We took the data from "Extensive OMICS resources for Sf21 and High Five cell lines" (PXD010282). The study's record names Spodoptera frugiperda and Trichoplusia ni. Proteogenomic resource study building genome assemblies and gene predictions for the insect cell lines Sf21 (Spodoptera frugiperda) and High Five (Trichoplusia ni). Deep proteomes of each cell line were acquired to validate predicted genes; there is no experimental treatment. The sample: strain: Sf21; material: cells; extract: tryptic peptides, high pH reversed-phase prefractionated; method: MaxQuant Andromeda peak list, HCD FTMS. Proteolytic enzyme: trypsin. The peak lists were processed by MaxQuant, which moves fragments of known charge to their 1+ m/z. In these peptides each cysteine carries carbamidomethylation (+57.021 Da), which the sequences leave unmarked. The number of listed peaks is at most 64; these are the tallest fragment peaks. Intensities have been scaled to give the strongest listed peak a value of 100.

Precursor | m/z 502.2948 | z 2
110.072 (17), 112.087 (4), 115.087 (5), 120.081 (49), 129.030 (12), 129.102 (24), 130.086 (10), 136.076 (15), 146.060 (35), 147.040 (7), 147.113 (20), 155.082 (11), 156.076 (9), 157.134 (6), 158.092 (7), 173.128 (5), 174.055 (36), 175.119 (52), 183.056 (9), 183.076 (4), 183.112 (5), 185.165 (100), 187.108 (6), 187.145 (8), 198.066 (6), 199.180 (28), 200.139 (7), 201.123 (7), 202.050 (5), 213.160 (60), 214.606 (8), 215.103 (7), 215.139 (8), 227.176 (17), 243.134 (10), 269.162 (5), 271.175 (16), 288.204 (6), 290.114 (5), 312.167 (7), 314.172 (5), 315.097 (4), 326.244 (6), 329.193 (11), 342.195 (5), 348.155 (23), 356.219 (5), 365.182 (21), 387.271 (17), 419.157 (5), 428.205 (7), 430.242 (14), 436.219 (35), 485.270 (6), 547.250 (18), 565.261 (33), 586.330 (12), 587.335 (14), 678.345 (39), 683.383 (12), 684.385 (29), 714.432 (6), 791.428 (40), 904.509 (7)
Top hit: VLLLEAW[Dioxidation]K 0.90
Formula: C48H78N10O13 | Monoisotopic mass: 1002.5750 Da | Mass error: +0.1 ppm | Stretches of unproven order: none
Peaks accounted for: 129.10 y1-H2O | 130.09 y1-NH3 | 147.11 y1 | 185.17 a2 | 213.16 b2 | 314.17 int. LEA | 326.24 b3 | 348.16 y2-NH3 | 356.22 int. LLE | 365.18 y2 | 419.16 int. EAW[Dioxidation] | 436.22 y3 | 547.25 y4-H2O | 565.26 y4 | 678.35 y5 | 791.43 y6 | 904.51 y7